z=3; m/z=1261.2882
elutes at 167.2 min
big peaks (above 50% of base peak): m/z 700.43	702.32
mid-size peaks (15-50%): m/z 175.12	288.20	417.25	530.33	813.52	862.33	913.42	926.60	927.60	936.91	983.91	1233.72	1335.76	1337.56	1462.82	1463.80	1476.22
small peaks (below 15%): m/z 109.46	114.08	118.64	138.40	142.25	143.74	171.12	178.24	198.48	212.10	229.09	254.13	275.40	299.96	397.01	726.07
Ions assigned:
m/z 175.12: y1
m/z 212.10: int. PN
m/z 229.09: int. NN
m/z 288.20: y2
m/z 417.25: y3
m/z 530.33: y4
m/z 700.43: y6
m/z 702.32: b4
m/z 813.52: y7
m/z 913.42: b6
m/z 926.60: y8
m/z 927.60: y8 isotope
m/z 1233.72: y11
m/z 1337.56: b9
m/z 1462.82: y13
Best hit: (tmt)-NENDPNC(cam)TYEGDNNVLLQQTSGYLLGLLELR
Posterior probability: 0.90
Competing matches: n/a
Elemental formula: C159[13C]4H258N43[15N]O57S | Calculated mass: 3780.8468 Da | Explained intensity: 61% | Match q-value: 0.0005 | Protein match: Acyl-coenzyme A oxidase (ACOX3, A0ABI7Z2U2) | Measured neutral mass: 3780.843 Da | Order not shown by the fragments: N1-D4, P5-N6, C7-Y9, E10-Q18, Q19-T20, S21-Y23, G26-L27

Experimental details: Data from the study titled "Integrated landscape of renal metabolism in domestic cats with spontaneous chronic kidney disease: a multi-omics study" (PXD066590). The sample was prepared from Felis catus. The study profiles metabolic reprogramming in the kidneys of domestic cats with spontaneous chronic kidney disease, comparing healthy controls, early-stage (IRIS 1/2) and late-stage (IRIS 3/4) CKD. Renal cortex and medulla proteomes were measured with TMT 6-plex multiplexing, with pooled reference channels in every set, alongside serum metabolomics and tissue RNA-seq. The sample: material: kidney cortex. Digestion protease: trypsin. MS used: Orbitrap Fusion Lumos.